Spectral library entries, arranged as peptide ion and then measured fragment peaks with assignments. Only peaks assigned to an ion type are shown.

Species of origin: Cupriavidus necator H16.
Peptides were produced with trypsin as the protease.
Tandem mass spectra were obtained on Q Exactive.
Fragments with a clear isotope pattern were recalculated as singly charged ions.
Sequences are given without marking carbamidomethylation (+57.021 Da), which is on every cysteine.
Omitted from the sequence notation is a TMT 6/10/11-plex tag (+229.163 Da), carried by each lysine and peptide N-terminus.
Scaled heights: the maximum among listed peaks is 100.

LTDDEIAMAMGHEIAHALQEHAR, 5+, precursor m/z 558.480
101.072 7 imm Q
102.056 20 imm E
104.054 26 imm M
110.072 50 imm H
157.135 8 int IA-CO
175.091 39 int AM-CO
175.120 26 y1+
185.130 7 int IA
195.089 12 int GH
203.086 25 int AM
230.172 27 whole tag
246.158 7 y2+
274.124 9 int AMA
324.133 8 int GHE
343.257 20 b1+
383.219 11 y3+
444.304 7 b2+
508.253 8 y9-NH3++
512.261 13 y4+
640.321 17 y5+
674.359 71 b4+
706.366 8 y12++
753.404 23 y6+
775.406 19 a5+
803.401 100 b5+
824.442 29 y7+
961.501 30 y8+
1032.534 19 y9+
1145.614 13 y10+
1274.665 12 y11+
1468.744 25 y13+
1599.782 34 y14+
1670.829 47 y15+
1801.867 12 y16+
Estimated probability: 0.99

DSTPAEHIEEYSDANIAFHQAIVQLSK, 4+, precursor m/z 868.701
101.072 7 imm Q
102.056 7 imm E
110.072 100 imm H
120.082 19 imm F
136.077 27 imm Y
169.098 5 int PA
201.124 4 int LS
228.136 5 int NI
230.171 47 whole tag
266.127 5 int HQ
286.138 9 int STP
313.189 5 int QAI
345.199 15 b1+
376.278 32 y1+
463.310 19 y2+
533.278 14 b3+
576.394 17 y3+
701.369 14 b5+
704.452 18 y4+
803.521 24 y5+
830.411 69 b6+
916.604 11 y6+
967.472 86 b7+
986.047 4 y16++
987.641 19 y7+
1080.556 18 b8+
1115.697 13 y8+
1209.597 24 b9+
1252.750 8 y9+
1338.641 22 b10+
1501.706 9 b11+
1774.793 10 b14+
1888.844 29 b15+
2001.929 10 b16+
2072.967 6 b17+
2392.234 7 y19+
Estimated probability: 0.99

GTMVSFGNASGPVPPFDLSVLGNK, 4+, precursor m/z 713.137
104.054 13 imm M
120.082 90 imm F
230.172 71 whole tag
242.115 7 int SGP
360.157 18 int PFD
376.278 82 y1+
457.210 49 int PPFD
490.321 26 y2+
519.282 26 b3+
547.343 100 y3+
570.295 13 int PPFDL
590.356 8 a4+
618.350 36 b4+
660.428 49 y4+
687.372 27 b5-H2O+
705.381 47 b5+
759.496 10 y5+
846.528 14 y6+
852.448 16 b6+
909.474 23 b7+
1023.516 8 b8+
1094.554 44 b9+
1238.601 8 b11+
1415.813 48 y11+
1434.719 9 b13+
Estimated probability: 0.99

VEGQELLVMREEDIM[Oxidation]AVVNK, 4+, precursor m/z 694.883
102.056 3 imm E
143.119 3 int AV-CO
171.114 2 int AV
191.086 2 int M[Oxidation]A-CO
219.081 3 int M[Oxidation]A
230.172 21 whole tag
329.241 4 b1+
376.278 18 y1+
458.283 4 b2+
473.295 4 y2-NH3+
490.321 37 y2+
572.362 2 y3-NH3+
589.390 43 y3+
643.366 5 b4+
688.458 5 y4+
759.494 5 y5+
772.407 18 b5+
885.491 13 b6+
998.576 5 b7+
1097.645 2 b8+
1384.783 2 b10+
1513.832 2 b11+
1614.877 3 a12+
1642.874 6 b12+
1714.946 2 y13-CH4SO+
1739.885 4 b13-H2O+
1757.899 100 b13+
1842.992 2 a14+
1870.984 34 b14+
1954.020 11 b15-CH4SO+
2018.019 18 b15+
2025.062 8 b16-CH4SO+
2061.062 6 a16+
2089.056 11 b16+
2188.122 2 b17+
Estimated probability: 0.99

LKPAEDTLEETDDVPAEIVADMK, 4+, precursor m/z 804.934
102.056 5 imm E
104.054 2 imm M
141.103 9 int PA-CO
169.098 21 int PA
169.135 3 int VP-CO
197.130 4 int VP
215.140 4 int TL
230.172 32 whole tag
243.136 4 int LE
298.142 27 int PAE
315.261 4 a1+
343.257 10 b1+
350.763 3 b2++
376.278 24 y1+
411.225 5 int PAEI
507.319 23 y2+
622.346 20 y3+
654.904 3 b8-H2O++
693.381 28 y4+
700.519 5 b2+
905.531 4 y6+
997.650 4 b5+
1112.680 15 b6+
1202.673 5 y9+
1213.728 11 b7+
1298.814 3 a8+
1326.813 20 b8+
1455.854 26 b9+
1685.943 4 b11+
1800.967 11 b12+
1897.990 4 b13-H2O+
1915.999 100 b13+
1987.070 5 a14+
2015.068 26 b14+
Estimated probability: 0.99